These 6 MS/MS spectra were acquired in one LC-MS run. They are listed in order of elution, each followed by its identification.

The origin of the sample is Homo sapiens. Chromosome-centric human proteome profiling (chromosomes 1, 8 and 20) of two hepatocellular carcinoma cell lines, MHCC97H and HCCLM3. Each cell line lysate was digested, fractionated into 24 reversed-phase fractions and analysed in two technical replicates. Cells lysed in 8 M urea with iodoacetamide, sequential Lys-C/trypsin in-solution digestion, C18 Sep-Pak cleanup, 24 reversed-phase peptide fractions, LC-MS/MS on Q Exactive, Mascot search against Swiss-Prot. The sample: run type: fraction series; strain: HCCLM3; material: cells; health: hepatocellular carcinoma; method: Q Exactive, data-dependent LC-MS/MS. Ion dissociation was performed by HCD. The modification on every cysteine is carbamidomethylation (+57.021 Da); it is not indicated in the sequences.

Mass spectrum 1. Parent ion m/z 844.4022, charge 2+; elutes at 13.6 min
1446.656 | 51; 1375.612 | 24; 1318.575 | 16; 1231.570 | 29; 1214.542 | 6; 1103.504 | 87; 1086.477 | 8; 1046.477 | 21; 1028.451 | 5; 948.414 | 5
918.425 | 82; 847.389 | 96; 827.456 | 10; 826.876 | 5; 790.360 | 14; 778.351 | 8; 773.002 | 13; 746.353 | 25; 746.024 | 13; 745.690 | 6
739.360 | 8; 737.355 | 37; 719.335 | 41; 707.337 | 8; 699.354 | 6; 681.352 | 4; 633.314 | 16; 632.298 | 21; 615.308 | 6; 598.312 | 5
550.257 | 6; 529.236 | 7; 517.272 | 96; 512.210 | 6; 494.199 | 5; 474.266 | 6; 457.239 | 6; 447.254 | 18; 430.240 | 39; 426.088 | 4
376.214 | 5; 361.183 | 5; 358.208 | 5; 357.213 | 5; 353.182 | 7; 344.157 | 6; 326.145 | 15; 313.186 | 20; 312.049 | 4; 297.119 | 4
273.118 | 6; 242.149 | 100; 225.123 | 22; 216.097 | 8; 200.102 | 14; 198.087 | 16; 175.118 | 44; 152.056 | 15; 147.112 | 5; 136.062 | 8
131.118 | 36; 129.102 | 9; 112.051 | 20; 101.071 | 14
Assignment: IQAGSQGQAGASDSPSAR, confident
Matched peaks:
101.071 Q immonium
175.118 y1
198.087 int(SQ-H2O)
200.102 int(QA)
216.097 int(SQ)
225.123 b2-NH3
242.149 b2
273.118 int(GSQ)
313.186 b3
344.157 int(QAGS)
353.182 b4-NH3
430.240 y4
457.239 b5
517.272 y5
632.298 y6
719.335 y7
790.360 y8
847.389 y9
918.425 y10
1046.477 y11
1086.477 y12-NH3
1103.504 y12
1214.542 y13-NH3
1231.570 y13
1375.612 y15
1446.656 y16

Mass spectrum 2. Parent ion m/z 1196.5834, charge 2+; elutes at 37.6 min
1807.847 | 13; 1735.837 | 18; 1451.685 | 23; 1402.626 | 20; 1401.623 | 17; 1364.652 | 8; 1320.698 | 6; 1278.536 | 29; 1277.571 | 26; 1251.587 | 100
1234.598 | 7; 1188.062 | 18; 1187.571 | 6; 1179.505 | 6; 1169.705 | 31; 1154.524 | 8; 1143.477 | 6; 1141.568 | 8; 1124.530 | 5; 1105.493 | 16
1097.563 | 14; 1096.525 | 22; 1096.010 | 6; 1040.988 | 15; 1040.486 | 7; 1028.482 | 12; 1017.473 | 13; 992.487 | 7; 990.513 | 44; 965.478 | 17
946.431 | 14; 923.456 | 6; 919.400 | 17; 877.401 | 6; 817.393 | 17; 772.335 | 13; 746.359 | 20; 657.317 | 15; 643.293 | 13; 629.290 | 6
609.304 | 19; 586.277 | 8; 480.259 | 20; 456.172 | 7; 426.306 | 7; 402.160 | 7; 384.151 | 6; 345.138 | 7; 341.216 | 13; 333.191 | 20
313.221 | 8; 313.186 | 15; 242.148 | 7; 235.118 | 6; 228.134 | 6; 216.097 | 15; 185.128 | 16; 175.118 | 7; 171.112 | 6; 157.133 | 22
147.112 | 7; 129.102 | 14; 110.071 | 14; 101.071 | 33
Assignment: ALQSGEAGGGLSLPHAEAHEFWK, confident
Matched peaks:
101.071 Q immonium
110.071 H immonium
129.102 y1-H2O
147.112 y1
157.133 a2
171.112 int(GL)
185.128 b2
216.097 int(QS)
228.134 int(GGL)
235.118 int(PH)
242.148 int(LQ)
313.186 b3
333.191 y2
345.138 int(SGEA)
402.160 int(QSGE)
480.259 y3
586.277 b6
609.304 y4
643.293 int(PHAEAH)
657.317 b7
746.359 y5
817.393 y6
923.456 b11-H2O
946.431 y7
1017.473 y8
1028.482 b12
1040.486 y20++
1040.988 y20++ 13C
1096.010 y21-NH3++
1124.530 b13-NH3
1141.568 b13
1154.524 y9
1187.571 prec-H2O++
1188.062 prec-NH3++
1251.587 y10
1364.652 y11
1451.685 y12
1735.837 y16

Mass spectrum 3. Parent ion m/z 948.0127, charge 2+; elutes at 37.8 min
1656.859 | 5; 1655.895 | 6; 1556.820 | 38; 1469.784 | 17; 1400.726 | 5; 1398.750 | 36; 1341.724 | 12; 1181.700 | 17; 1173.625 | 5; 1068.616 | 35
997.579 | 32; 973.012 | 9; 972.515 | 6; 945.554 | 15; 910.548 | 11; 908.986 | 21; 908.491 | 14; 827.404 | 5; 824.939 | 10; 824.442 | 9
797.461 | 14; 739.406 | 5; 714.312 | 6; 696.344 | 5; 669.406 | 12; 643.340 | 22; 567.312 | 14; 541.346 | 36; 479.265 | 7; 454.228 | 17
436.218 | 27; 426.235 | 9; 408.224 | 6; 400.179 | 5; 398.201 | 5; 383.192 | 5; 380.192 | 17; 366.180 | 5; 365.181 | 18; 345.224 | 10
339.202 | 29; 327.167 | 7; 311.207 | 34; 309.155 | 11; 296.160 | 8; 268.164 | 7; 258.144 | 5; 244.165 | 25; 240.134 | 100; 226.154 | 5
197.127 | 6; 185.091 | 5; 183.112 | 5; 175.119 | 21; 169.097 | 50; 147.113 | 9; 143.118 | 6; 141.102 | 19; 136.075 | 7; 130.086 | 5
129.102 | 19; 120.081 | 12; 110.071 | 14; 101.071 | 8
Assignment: PAAVSAGCLASLQQPVGIR, confident
Matched peaks:
101.071 Q immonium
141.102 a2
169.097 b2
175.119 y1
197.127 int(PV)
240.134 b3
258.144 int(AVS)
311.207 a4
339.202 b4
345.224 y3
408.224 b5-H2O
426.235 b5
479.265 b6-H2O
541.346 y5
669.406 y6
797.461 y7
827.404 b9
910.548 y8
997.579 y9
1068.616 y10
1181.700 y11
1341.724 y12
1398.750 y13
1469.784 y14
1556.820 y15
1655.895 y16

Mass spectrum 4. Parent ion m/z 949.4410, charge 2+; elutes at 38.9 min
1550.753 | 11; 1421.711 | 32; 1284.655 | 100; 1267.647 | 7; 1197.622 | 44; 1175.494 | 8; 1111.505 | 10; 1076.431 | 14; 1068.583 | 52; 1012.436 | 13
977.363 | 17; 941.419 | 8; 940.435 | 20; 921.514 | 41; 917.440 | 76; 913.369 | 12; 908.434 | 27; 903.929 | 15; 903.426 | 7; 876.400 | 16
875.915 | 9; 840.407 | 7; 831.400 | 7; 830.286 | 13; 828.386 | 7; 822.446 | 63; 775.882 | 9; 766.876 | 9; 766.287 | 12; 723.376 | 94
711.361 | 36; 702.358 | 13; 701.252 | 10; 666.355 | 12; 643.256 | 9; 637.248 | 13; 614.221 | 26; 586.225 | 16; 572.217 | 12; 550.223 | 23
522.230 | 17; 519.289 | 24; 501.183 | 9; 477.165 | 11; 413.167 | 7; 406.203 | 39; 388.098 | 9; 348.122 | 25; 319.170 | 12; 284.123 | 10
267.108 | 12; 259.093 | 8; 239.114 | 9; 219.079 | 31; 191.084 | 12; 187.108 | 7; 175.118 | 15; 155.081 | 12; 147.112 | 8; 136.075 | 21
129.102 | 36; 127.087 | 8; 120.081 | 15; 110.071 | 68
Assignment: M[+15.9949]AEEHSEFVVGFISGSR, confident
Matched peaks:
110.071 H immonium
120.081 F immonium
155.081 b2-CH4SO
175.118 y1
191.084 a2
219.079 b2
239.114 int(EH-CO)
259.093 int(EE)
267.108 int(EH)
284.123 b3-CH4SO
319.170 y3
348.122 b3
406.203 y4
413.167 b4-CH4SO
477.165 b4
519.289 y5
550.223 b5-CH4SO
586.225 a5
614.221 b5
666.355 y6
701.252 b6
702.358 y13-H2O++
711.361 y13++
723.376 y7
766.876 y14-H2O++
775.882 y14++
822.446 y8
831.400 y15-H2O++
840.407 y15++
875.915 y16++
913.369 b8-CH4SO
917.440 prec-CH4SO++
921.514 y9
940.435 prec-H2O++
977.363 b8
1012.436 b9-CH4SO
1068.583 y10
1076.431 b9
1111.505 b10-CH4SO
1175.494 b10
1197.622 y11
1284.655 y12
1421.711 y13
1550.753 y14

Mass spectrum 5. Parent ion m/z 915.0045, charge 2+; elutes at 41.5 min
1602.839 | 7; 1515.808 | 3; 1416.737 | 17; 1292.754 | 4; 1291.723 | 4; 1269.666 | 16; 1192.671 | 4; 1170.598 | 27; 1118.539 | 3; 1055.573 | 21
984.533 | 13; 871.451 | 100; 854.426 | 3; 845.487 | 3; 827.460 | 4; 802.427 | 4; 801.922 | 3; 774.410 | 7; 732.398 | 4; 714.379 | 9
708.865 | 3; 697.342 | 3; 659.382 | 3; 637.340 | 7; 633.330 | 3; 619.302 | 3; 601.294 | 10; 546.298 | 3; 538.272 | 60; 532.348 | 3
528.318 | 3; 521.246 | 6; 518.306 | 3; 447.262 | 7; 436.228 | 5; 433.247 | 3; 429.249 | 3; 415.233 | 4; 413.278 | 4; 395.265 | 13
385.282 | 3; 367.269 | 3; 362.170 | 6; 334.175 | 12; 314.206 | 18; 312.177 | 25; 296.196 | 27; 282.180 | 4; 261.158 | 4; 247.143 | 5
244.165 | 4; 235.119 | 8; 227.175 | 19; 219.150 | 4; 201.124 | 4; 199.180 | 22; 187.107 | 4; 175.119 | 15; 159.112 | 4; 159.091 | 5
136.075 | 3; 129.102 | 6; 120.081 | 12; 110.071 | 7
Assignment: IISVFVDALPHVPEHR, confident
Matched peaks:
110.071 H immonium
120.081 F immonium
159.112 int(SV-CO)
175.119 y1
187.107 int(SV)
199.180 a2
201.124 int(IS)
219.150 int(VF-CO)
227.175 b2
235.119 int(PH)
247.143 int(VF)
282.180 int(ALP)
296.196 b3-H2O
312.177 y2
314.206 b3
334.175 int(SVF)
362.170 int(FVD)
385.282 a4
395.265 b4-H2O
413.278 b4
433.247 int(SVFV)
447.262 int(ISVF)
521.246 y4-NH3
538.272 y4
637.340 y5
697.342 int(PHVPEH)
708.865 y12++
801.922 y14++
802.427 y14++ 13C
827.460 b8-H2O
854.426 y7-NH3
871.451 y7
984.533 y8
1055.573 y9
1170.598 y10
1192.671 b11
1269.666 y11
1416.737 y12
1515.808 y13
1602.839 y14

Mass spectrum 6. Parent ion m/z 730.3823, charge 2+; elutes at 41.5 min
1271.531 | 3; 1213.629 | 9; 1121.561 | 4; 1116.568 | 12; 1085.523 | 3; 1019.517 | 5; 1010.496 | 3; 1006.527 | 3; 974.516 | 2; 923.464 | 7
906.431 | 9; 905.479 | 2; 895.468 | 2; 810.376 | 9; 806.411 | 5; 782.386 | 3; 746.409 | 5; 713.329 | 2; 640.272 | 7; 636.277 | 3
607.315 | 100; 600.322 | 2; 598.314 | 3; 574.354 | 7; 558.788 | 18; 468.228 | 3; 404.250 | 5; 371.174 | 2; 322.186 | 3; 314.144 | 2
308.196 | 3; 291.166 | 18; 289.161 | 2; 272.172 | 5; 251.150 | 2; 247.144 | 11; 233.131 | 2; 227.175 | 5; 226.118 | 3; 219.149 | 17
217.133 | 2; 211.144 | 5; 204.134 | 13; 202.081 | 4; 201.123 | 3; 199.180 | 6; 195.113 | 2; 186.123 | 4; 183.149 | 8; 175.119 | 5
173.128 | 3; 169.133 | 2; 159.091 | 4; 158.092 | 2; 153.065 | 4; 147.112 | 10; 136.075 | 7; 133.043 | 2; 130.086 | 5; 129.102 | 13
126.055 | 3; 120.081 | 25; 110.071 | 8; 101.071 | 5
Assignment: VFPPLCGDGLLSGK, confident
Matched peaks:
120.081 F immonium
129.102 y1-H2O
130.086 y1-NH3
133.043 C(cam) immonium
147.112 y1
173.128 int(LS-CO)
183.149 int(PL-CO)
186.123 y2-H2O
195.113 int(PP)
199.180 int(LL-CO)
201.123 int(LS)
204.134 y2
211.144 int(PL)
219.149 a2
227.175 int(LL)
247.144 b2
291.166 y3
308.196 int(PPL)
371.174 int(PLC)
404.250 y4
468.228 int(PPLC)
558.788 y11++
574.354 y6
598.314 y12-H2O++
607.315 y12++
640.272 int(PPLCGD)
746.409 y8
906.431 y9
1019.517 y10
1116.568 y11
1213.629 y12